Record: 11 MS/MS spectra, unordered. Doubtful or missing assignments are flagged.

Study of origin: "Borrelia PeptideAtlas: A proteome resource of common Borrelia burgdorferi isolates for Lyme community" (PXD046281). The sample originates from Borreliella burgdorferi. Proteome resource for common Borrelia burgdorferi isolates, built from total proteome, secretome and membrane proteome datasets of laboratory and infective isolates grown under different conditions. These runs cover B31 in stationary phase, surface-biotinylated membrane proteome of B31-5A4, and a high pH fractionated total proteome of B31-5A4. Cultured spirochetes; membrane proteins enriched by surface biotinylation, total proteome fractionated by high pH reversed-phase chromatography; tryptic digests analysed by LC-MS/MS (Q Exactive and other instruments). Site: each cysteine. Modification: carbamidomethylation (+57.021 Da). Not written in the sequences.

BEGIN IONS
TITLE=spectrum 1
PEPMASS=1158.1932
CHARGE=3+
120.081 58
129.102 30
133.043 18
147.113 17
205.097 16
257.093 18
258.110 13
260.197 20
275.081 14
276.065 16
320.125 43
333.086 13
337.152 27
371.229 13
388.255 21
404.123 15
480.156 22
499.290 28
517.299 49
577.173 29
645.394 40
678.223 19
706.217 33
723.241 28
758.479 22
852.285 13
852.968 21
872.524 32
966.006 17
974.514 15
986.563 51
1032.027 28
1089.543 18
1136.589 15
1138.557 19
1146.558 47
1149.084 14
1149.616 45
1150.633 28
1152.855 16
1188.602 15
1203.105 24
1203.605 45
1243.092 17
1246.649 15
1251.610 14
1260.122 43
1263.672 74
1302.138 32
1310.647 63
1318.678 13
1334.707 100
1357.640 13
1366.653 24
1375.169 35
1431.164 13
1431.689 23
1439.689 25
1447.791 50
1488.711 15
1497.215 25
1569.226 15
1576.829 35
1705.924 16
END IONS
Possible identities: {"FGDCNEETNLNDDQDKELANYNNLKEQLK at M+1": "98%"}
Peak labels:
* 120.081 = imm. F
* 129.102 = y1-H2O+
* 133.043 = imm. C(cam)
* 147.113 = y1+
* 205.097 = b2+
* 258.110 = int. EQ
* 260.197 = y2+
* 275.081 = int. CN
* 276.065 = int. DC
* 320.125 = b3+
* 333.086 = int. GDC
* 371.229 = y3-NH3+
* 388.255 = y3+
* 404.123 = int. CNE
* 480.156 = b4+
* 499.290 = y4-H2O+
* 517.299 = y4+
* 577.173 = b5-NH3+
* 645.394 = y5+
* 706.217 = b6-NH3+
* 723.241 = b6+
* 758.479 = y6+
* 852.285 = b7+
* 852.968 = y14++
* 872.524 = y7+
* 966.006 = y16-NH3++
* 974.514 = y16++
* 986.563 = y8+
* 1032.027 = y17++
* 1089.543 = y18++
* 1146.558 = y19++
* 1203.105 = y20++
* 1203.605 = y20++ isotope
* 1246.649 = y10-NH3+
* 1251.610 = y21-NH3++
* 1260.122 = y21++
* 1263.672 = y10+
* 1302.138 = y22-NH3++
* 1310.647 = y22++
* 1334.707 = y11+
* 1366.653 = y23-NH3++
* 1375.169 = y23++
* 1439.689 = y24++
* 1447.791 = y12+
* 1576.829 = y13+

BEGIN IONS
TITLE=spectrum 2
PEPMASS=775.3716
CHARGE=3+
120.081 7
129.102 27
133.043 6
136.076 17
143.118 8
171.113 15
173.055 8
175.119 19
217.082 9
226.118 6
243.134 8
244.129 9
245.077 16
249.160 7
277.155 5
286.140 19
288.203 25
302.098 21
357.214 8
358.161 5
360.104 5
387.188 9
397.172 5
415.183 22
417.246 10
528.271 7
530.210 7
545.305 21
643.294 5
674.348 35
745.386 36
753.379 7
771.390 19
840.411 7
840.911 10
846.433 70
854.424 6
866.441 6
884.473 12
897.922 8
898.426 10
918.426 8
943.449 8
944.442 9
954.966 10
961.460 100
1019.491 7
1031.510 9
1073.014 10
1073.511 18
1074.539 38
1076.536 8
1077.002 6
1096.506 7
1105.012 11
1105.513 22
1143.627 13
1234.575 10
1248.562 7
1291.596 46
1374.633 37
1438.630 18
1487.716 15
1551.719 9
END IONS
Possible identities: {"IGDELDKIM(+15.99)GCIDTAEQEIR at M+2": "99%"}
Peak labels:
* 133.043 = imm. C(cam)
* 143.118 = a2+
* 171.113 = b2+
* 173.055 = int. GD
* 175.119 = y1+
* 217.082 = int. DT
* 243.134 = int. EL
* 244.129 = int. DK
* 245.077 = int. DE
* 286.140 = b3+
* 288.203 = y2+
* 302.098 = int. GDE
* 357.214 = int. LDK
* 358.161 = int. DEL
* 387.188 = a4+
* 397.172 = b4-H2O+
* 415.183 = b4+
* 417.246 = y3+
* 528.271 = b5+
* 545.305 = y4+
* 643.294 = b6+
* 674.348 = y5+
* 745.386 = y6+
* 753.379 = b7-H2O+
* 771.390 = b7+
* 840.411 = y14++
* 840.911 = y14++ isotope
* 846.433 = y7+
* 884.473 = b8+
* 897.922 = y15++
* 898.426 = y15++ isotope
* 943.449 = y8-H2O+
* 944.442 = y8-H2O+ isotope
* 961.460 = y8+
* 1031.510 = b9+
* 1073.014 = y19-CH4SO++
* 1073.511 = y19-CH4SO++ isotope
* 1074.539 = y9+
* 1096.506 = y19-NH3++
* 1105.012 = y19++
* 1105.513 = y19++ isotope
* 1234.575 = y10+
* 1248.562 = b11+
* 1291.596 = y11+
* 1374.633 = y12-CH4SO+
* 1438.630 = y12+
* 1487.716 = y13-CH4SO+
* 1551.719 = y13+

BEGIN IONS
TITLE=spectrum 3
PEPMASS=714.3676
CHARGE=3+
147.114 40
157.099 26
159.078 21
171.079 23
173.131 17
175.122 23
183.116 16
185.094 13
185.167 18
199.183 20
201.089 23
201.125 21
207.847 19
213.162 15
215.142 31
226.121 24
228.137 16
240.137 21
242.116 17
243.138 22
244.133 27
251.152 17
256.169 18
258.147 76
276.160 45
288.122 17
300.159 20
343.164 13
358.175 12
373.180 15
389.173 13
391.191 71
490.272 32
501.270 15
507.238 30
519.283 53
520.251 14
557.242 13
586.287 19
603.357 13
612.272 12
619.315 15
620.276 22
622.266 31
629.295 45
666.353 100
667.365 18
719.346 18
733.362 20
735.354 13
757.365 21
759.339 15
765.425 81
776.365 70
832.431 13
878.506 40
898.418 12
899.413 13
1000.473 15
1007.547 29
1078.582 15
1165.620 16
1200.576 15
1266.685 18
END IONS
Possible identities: {"(+42.01)-LN(+0.98)DKDFVTSAEIVFKDEK": "90%"}
Peak labels:
* 147.114 = y1+
* 159.078 = int. SA
* 173.131 = int. VT-CO
* 183.116 = int. VT-H2O
* 185.167 = int. IV-CO
* 201.089 = int. AE
* 201.125 = int. VT
* 213.162 = int. IV
* 243.138 = a2+
* 244.133 = int. DK
* 258.147 = y2-H2O+
* 276.160 = y2+
* 288.122 = int. SAE
* 358.175 = a3+
* 373.180 = y3-H2O+
* 389.173 = int. TSAE
* 391.191 = y3+
* 490.272 = int. KDFV
* 501.270 = y4-H2O+
* 519.283 = y4+
* 520.251 = int. FKDE
* 612.272 = b5-NH3+
* 629.295 = b5+
* 666.353 = y5+
* 667.365 = y5+ isotope
* 759.339 = b6-NH3+
* 765.425 = y6+
* 776.365 = b6+
* 878.506 = y7+
* 1007.547 = y8+
* 1078.582 = y9+
* 1165.620 = y10+
* 1266.685 = y11+

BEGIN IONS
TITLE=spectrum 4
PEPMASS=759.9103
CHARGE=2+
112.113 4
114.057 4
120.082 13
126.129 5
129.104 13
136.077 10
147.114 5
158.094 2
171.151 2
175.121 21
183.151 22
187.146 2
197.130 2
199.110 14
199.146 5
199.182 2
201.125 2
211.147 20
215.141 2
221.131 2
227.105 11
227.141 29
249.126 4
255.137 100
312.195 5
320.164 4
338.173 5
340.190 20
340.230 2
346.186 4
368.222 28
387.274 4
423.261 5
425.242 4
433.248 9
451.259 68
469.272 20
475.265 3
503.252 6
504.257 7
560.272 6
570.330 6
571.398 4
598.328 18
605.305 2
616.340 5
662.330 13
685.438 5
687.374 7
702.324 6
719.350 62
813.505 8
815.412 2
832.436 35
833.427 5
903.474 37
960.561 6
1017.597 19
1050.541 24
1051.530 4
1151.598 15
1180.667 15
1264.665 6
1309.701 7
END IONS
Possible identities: no reliable match

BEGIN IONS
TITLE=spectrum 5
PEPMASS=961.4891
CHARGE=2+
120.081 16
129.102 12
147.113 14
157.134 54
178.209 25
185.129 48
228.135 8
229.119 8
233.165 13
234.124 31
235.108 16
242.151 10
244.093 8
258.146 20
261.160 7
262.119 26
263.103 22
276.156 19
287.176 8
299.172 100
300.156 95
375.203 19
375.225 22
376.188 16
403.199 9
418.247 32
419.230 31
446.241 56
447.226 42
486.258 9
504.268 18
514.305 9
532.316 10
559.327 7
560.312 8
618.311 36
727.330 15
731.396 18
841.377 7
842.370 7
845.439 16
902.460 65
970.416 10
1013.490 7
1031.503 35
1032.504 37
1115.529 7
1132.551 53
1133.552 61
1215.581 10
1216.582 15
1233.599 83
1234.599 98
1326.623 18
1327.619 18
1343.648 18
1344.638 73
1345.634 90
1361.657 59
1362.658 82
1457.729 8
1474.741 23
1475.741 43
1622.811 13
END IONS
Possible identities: no reliable match

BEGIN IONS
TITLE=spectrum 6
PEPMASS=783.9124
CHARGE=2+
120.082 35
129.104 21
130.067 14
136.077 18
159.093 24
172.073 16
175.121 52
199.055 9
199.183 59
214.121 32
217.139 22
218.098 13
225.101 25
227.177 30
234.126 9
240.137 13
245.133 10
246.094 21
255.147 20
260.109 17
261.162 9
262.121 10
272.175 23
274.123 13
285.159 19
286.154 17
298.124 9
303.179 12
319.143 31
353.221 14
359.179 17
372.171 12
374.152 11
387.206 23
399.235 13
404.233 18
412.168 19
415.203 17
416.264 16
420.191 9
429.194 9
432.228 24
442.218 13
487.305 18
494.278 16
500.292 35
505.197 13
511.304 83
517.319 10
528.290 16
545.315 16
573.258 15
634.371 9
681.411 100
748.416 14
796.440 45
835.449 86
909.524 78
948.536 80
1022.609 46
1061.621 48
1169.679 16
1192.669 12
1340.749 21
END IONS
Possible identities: {"CVNMLISNFALQR at M+1": "99%"}
Peak labels:
* 120.082 = imm. F
* 175.121 = y1+
* 260.109 = b2+
* 286.154 = y2-NH3+
* 303.179 = y2+
* 359.179 = int. NML
* 374.152 = b3+
* 399.235 = y3-NH3+
* 416.264 = y3+
* 420.191 = int. SNFA
* 487.305 = y4+
* 505.197 = b4+
* 634.371 = y5+
* 748.416 = y6+
* 835.449 = y7+
* 948.536 = y8+
* 1061.621 = y9+
* 1192.669 = y10+

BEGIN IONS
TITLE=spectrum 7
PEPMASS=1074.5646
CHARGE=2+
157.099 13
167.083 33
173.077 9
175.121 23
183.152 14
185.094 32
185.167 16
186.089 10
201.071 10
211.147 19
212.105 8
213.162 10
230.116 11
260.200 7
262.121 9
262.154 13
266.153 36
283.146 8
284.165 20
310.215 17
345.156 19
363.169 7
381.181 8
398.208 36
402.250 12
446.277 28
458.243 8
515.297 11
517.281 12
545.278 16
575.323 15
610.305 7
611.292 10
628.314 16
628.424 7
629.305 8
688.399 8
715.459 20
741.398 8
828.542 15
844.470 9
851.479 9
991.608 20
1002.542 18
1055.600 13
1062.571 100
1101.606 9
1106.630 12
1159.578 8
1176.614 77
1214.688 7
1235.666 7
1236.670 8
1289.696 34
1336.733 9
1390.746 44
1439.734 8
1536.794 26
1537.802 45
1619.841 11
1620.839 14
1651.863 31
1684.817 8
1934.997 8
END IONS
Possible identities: {"LVPSVNFTINPNYIEAISR at M+1": "85%", "LVPSVN(+0.98)FTINPNYIEAISR": "5%"}
Deamidation and a 13C precursor both add about 1 Da.
Peak labels (first sequence):
* 157.099 = int. PS-CO
* 167.083 = int. PS-H2O
* 175.121 = y1+
* 185.094 = int. PS
* 185.167 = a2+
* 212.105 = int. NP
* 213.162 = b2+
* 262.121 = int. NF
* 262.154 = y2+
* 266.153 = int. VPS-H2O
* 284.165 = int. VPS
* 310.215 = b3+
* 345.156 = int. NFT-H2O
* 363.169 = int. NFT
* 398.208 = int. PSVN
* 446.277 = y4+
* 545.278 = int. PSVNF
* 575.323 = y5+
* 688.399 = y6+
* 851.479 = y7+
* 1062.571 = y9+
* 1159.578 = y10-NH3+
* 1176.614 = y10+
* 1289.696 = y11+
* 1390.746 = y12+
* 1537.802 = y13+
* 1651.863 = y14+
* 1934.997 = y17+

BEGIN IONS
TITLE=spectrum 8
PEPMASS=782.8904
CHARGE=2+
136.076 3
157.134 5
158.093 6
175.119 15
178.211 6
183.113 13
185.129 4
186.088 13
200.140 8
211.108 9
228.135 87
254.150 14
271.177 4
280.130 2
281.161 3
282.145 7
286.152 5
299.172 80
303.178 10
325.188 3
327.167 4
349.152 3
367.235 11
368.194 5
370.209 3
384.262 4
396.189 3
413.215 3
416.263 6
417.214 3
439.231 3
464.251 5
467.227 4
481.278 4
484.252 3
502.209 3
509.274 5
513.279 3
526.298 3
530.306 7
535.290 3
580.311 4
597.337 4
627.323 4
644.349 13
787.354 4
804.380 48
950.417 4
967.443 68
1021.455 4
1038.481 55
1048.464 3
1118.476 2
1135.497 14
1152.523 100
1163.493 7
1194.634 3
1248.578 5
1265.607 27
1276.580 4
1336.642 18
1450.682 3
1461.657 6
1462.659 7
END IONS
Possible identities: {"LNALNAYCNNLQR at M+1": "99%"}
Peak labels:
* 136.076 = imm. Y
* 157.134 = int. AL-CO
* 158.093 = y1-NH3+
* 175.119 = y1+
* 185.129 = int. AL
* 186.088 = int. NA
* 200.140 = a2+
* 211.108 = b2-NH3+
* 228.135 = b2+
* 271.177 = a3+
* 281.161 = b3-H2O+
* 282.145 = b3-NH3+
* 286.152 = y2-NH3+
* 299.172 = b3+
* 303.178 = y2+
* 349.152 = int. NAY
* 370.209 = int. ALNA
* 413.215 = int. NALN
* 416.263 = y3+
* 502.209 = int. CNNL
* 509.274 = b5-NH3+
* 513.279 = y4-NH3+
* 526.298 = b5+
* 530.306 = y4+
* 580.311 = b6-NH3+
* 597.337 = b6+
* 627.323 = y5-NH3+
* 644.349 = y5+
* 787.354 = y6-NH3+
* 804.380 = y6+
* 950.417 = y7-NH3+
* 967.443 = y7+
* 1021.455 = y8-NH3+
* 1038.481 = y8+
* 1135.497 = y9-NH3+
* 1152.523 = y9+
* 1248.578 = y10-NH3+
* 1265.607 = y10+
* 1336.642 = y11+
* 1450.682 = y12+

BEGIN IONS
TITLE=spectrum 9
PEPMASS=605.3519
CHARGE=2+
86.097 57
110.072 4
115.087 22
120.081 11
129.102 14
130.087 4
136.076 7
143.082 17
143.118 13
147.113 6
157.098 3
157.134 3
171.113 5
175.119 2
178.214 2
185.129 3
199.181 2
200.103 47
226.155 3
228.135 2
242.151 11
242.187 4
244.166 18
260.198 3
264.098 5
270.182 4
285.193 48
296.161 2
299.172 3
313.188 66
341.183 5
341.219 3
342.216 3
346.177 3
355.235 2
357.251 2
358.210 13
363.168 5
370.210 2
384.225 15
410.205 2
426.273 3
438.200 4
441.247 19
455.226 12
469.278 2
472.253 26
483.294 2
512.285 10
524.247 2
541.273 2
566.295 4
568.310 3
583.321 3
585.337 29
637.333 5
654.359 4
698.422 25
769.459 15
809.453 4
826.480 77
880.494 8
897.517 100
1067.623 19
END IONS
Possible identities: {"(+42.01)-VGIAGALINNPK at M+1": "90%"}
Peak labels:
* 86.097 = imm. L/I
* 129.102 = y1-H2O+
* 130.087 = y1-NH3+
* 147.113 = y1+
* 157.134 = int. IA-CO
* 171.113 = a2+
* 185.129 = int. IA
* 200.103 = int. AGA
* 226.155 = y2-H2O+
* 228.135 = int. IN
* 242.151 = int. GIA
* 244.166 = y2+
* 299.172 = int. GIAG
* 313.188 = int. IAGA
* 341.183 = y3-NH3+
* 341.219 = int. LIN
* 355.235 = int. GALI
* 358.210 = y3+
* 455.226 = y4-NH3+
* 472.253 = y4+
* 568.310 = y5-NH3+
* 585.337 = y5+
* 698.422 = y6+
* 769.459 = y7+
* 809.453 = y8-NH3+
* 826.480 = y8+
* 880.494 = y9-NH3+
* 897.517 = y9+
* 1067.623 = y11+

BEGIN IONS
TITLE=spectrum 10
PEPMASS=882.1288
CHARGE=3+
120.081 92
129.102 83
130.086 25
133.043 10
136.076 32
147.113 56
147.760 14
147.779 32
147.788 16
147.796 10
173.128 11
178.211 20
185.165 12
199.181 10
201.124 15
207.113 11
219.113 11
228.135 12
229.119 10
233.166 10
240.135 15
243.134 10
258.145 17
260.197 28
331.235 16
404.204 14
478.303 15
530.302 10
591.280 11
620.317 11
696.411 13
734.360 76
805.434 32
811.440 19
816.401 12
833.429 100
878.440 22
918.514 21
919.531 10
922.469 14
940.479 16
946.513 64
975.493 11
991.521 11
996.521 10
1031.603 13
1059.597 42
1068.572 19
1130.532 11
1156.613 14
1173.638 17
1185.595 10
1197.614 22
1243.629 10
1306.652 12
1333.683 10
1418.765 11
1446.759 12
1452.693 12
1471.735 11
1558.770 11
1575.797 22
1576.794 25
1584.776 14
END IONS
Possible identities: {"(+42.01)-RFVSSN(+0.98)VILNCLEKEDAFFALK at M+1": "90%"}
Peak labels:
* 120.081 = imm. F
* 129.102 = y1-H2O+
* 130.086 = y1-NH3+
* 133.043 = imm. C(cam)
* 147.113 = y1+
* 219.113 = int. AF
* 228.135 = int. LN
* 243.134 = int. LE
* 258.145 = b4-NH3++
* 260.197 = y2+
* 331.235 = y3+
* 478.303 = y4+
* 530.302 = b9++
* 696.411 = y6+
* 734.360 = b6+
* 805.434 = a7+
* 811.440 = y7+
* 816.401 = b7-NH3+
* 833.429 = b7+
* 918.514 = a8+
* 919.531 = a8+ isotope
* 922.469 = y8-H2O+
* 940.479 = y8+
* 946.513 = b8+
* 1031.603 = a9+
* 1059.597 = b9+
* 1068.572 = y9+
* 1156.613 = b10-NH3+
* 1173.638 = b10+
* 1197.614 = y10+
* 1333.683 = b11+
* 1418.765 = a12+
* 1446.759 = b12+
* 1452.693 = y12-H2O+
* 1558.770 = b13-NH3+
* 1575.797 = b13+
* 1576.794 = b13+ isotope
* 1584.776 = y13+

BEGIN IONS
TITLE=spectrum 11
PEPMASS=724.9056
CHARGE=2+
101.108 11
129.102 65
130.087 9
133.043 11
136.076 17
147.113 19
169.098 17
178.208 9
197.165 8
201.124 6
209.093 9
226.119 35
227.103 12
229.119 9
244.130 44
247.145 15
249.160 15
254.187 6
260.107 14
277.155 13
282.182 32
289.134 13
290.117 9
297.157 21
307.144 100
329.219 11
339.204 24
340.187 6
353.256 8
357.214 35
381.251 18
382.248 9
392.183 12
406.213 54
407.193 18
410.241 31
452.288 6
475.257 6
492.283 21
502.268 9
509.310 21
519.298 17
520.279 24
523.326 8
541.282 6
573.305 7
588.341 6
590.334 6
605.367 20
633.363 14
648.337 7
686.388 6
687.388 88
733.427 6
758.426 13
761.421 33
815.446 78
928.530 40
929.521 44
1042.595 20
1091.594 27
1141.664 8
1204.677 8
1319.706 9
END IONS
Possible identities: {"KDIYIGAPAIVCK at M+1": "99%"}
Peak labels:
* 101.108 = a1+
* 129.102 = y1-H2O+
* 130.087 = y1-NH3+
* 133.043 = imm. C(cam)
* 136.076 = imm. Y
* 147.113 = y1+
* 169.098 = int. AP
* 201.124 = int. DI-CO
* 226.119 = b2-H2O+
* 227.103 = b2-NH3+
* 229.119 = int. DI
* 244.130 = b2+
* 249.160 = int. IY-CO
* 260.107 = int. VC
* 277.155 = int. IY
* 282.182 = int. PAI
* 289.134 = y2-H2O+
* 290.117 = y2-NH3+
* 297.157 = int. GAPA
* 307.144 = y2+
* 329.219 = a3+
* 339.204 = b3-H2O+
* 340.187 = b3-NH3+
* 357.214 = b3+
* 381.251 = int. PAIV
* 382.248 = int. PAIV isotope
* 392.183 = int. DIY
* 406.213 = y3+
* 492.283 = a4+
* 502.268 = b4-H2O+
* 519.298 = y4+
* 520.279 = b4+
* 541.282 = int. PAIVC
* 573.305 = y5-NH3+
* 590.334 = y5+
* 605.367 = a5+
* 633.363 = b5+
* 687.388 = y6+
* 733.427 = a7+
* 758.426 = y7+
* 761.421 = b7+
* 815.446 = y8+
* 928.530 = y9+
* 929.521 = y9+ isotope
* 1042.595 = b10+
* 1091.594 = y10+
* 1141.664 = b11+
* 1204.677 = y11+
* 1319.706 = y12+